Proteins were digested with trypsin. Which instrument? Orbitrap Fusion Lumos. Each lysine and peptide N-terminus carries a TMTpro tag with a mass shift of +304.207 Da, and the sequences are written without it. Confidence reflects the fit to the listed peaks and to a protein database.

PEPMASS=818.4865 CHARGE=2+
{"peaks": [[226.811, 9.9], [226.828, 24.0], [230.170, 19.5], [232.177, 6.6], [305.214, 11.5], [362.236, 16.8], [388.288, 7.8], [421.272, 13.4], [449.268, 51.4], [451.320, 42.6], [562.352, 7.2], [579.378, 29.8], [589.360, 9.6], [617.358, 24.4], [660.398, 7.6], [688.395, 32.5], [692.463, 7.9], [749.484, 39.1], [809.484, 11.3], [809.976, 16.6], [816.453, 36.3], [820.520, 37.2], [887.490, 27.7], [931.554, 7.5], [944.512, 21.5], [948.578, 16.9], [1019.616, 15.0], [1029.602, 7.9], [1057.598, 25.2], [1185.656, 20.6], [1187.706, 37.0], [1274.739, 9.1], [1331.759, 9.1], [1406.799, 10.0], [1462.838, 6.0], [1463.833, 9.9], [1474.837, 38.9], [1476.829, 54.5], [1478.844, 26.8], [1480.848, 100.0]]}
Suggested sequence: GSPAAQAGLQK (very strong)
Modifications: only the fixed ones | Chemical formula: C59[13C]14H124N16[15N]4O21 | Theoretical neutral mass: 1634.9601 Da | Share of listed intensity explained: 64%
Peaks accounted for:
  451.320 y1
  579.378 y2
  692.463 y3
  749.484 y4
  820.520 y5
  948.578 y6
  1019.616 y7
  1187.706 y9
  1274.739 y10
  362.236 b1
  449.268 b2
  617.358 b4
  688.395 b5
  816.453 b6
  887.490 b7
  944.512 b8
  1057.598 b9
  1185.656 b10
  562.352 y2-NH3
  931.554 y6-NH3
  421.272 a2
  589.360 a4
  660.398 a5
  1029.602 a9
  809.484 precursor-H2O++
  809.976 precursor-NH3++
  305.214 whole tag